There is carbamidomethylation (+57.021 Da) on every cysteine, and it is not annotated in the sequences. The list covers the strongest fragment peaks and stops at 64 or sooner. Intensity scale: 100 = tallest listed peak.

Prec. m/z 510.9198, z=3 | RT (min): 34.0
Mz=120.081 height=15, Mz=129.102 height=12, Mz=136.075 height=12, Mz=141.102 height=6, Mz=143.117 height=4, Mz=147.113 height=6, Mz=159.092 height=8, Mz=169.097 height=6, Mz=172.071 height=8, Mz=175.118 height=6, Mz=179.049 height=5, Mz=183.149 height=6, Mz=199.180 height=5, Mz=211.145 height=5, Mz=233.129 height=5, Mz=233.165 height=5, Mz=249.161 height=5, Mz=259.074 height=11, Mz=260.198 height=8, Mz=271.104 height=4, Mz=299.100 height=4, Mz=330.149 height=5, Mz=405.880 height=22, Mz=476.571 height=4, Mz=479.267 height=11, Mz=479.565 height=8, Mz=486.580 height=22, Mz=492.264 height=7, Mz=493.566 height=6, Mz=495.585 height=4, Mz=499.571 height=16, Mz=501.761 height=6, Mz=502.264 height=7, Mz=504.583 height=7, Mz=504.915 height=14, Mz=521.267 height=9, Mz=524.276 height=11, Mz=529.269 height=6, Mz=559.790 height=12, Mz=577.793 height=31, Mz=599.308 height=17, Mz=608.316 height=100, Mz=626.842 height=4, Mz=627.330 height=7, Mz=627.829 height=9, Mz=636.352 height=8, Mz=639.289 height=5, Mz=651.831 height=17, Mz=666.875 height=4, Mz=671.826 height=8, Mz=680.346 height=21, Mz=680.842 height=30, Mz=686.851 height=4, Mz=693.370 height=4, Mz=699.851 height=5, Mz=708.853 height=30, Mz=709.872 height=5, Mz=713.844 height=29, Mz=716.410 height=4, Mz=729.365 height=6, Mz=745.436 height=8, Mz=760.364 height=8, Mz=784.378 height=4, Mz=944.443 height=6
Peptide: NGGSPAFYTAFRSR 0.99
Molecular formula: C68H99N21O20 | Share of listed intensity explained: 47% | Order not fixed by the main ion series: F7-T9, A10-S13
Annotated peaks:
ion	m/z
imm. F	120.081
imm. Y	136.075
internal PA-CO	141.102
internal PA	169.097
b2	172.071
y1	175.118
b4-NH3	299.100
precursor-H2O³⁺	504.915
y8²⁺	524.276
y9²⁺	559.790
y10-H2O²⁺	599.308
y10²⁺	608.316
y5	636.352
y11²⁺	651.831
y12-NH3²⁺	671.826
y12²⁺	680.346
y12²⁺+i	680.842
y13-H2O²⁺	699.851
y13²⁺	708.853

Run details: Experimental condition: run type: standard. Precursors were fragmented using HCD. Material: synthetic peptides.